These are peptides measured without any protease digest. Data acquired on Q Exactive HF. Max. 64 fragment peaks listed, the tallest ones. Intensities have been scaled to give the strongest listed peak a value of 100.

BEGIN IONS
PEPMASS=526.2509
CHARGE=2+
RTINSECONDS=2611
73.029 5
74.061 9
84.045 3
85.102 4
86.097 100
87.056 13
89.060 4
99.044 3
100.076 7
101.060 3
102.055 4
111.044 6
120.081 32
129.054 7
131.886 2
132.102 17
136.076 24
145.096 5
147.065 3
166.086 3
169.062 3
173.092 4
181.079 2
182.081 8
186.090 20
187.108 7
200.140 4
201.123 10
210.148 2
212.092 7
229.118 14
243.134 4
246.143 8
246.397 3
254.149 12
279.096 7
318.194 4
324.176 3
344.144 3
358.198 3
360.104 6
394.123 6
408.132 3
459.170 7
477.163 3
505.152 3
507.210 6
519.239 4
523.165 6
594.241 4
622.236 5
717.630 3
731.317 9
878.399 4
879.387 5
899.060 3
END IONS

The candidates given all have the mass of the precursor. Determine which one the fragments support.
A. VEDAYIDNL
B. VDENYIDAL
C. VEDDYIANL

C: VEDDYIANL. Matched fragment ions of the b and y series: 4 for A, 2 for B and 6 for C.

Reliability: 0.99
Labelled peaks: [(84.045, "immonium E-H2O"), (86.097, "immonium L/I"), (87.056, "immonium N"), (102.055, "immonium E"), (132.102, "y1"), (136.076, "immonium Y"), (201.123, "a2"), (229.118, "b2"), (246.143, "y2"), (279.096, "internal-DY"), (344.144, "b3"), (360.104, "internal-EDD"), (394.123, "internal-DDY"), (459.170, "b4"), (507.210, "internal-DDYI"), (523.165, "internal-EDDY"), (594.241, "a5"), (622.236, "b5")]